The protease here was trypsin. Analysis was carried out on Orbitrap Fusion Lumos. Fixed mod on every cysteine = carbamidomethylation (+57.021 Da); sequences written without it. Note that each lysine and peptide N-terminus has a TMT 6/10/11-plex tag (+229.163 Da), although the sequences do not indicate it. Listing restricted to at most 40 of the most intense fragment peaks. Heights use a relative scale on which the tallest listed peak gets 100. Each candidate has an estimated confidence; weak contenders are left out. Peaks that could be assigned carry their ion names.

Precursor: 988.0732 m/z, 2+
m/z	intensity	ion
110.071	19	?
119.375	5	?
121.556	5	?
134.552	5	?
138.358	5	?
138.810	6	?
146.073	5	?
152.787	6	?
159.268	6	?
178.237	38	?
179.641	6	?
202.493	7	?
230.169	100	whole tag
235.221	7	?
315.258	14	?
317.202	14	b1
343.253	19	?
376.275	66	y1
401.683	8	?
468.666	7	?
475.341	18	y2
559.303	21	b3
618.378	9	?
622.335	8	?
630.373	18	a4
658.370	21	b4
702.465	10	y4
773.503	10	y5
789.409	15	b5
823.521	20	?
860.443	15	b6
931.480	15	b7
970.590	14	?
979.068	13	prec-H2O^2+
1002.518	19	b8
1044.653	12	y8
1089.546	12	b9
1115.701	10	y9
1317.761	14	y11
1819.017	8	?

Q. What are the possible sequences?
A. SQNVMAAASIANIVK, 99%

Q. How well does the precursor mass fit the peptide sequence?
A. Error in ppm: -1.0 (calculated m/z 988.0742).

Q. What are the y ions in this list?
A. y1, y2, y4, y5, y8, y9 and y11.